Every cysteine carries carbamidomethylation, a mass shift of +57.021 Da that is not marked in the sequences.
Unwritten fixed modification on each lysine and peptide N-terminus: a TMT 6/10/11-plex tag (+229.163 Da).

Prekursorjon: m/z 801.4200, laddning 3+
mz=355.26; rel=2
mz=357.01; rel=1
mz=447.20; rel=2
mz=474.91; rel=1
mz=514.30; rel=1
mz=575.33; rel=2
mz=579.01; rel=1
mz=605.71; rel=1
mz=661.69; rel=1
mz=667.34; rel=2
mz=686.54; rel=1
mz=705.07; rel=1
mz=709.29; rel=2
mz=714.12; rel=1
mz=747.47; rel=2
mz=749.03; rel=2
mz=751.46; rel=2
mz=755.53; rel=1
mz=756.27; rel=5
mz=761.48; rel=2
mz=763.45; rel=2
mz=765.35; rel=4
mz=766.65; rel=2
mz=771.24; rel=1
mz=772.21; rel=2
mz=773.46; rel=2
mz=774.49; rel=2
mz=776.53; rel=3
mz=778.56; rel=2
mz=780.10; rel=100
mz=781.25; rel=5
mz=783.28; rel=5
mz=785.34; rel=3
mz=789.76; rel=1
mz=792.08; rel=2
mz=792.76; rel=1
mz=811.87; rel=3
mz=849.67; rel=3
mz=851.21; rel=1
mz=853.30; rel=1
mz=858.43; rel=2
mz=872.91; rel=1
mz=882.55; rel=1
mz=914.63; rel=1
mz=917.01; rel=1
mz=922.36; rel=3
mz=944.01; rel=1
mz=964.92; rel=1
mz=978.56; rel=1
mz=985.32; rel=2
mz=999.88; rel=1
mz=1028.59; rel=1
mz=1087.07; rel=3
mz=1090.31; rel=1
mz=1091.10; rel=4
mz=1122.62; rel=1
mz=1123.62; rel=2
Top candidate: NYTGDRLNFGLAM(+15.99)EQAK (0.90)
Elemental formula: C99[13C]8H170N26[15N]2O32S | Calculated monoisotopic mass: 2401.2466 Da | Cleavages seen: 4 of 16 | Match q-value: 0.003 | Protein: Triokinase/FMN cyclase (Tkfc, Q4KLZ6) | Position in protein: 110-126 | Organism: Rattus norvegicus | Precursor neutral mass: 2401.238 Da
Labelled peaks: 922.36 (y6), 811.87 (y12++), 780.10 (b5), 776.53 (b12++), 849.67 (b13++), 781.25 (b5 isotope)

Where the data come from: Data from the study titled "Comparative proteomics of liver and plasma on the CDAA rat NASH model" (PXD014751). Material from Rattus norvegicus was analysed. Conditions of this sample: strain: Han Wistar (RjHan:WI); time: 12 weeks on diet; diet: CDAA and CSAA animals mixed in one TMT plex. Enzyme used for proteolysis: trypsin. Recorded with CID fragmentation (instrument: Orbitrap Fusion Lumos). Fragments were measured at unit resolution, so match them within 0.5 m/z.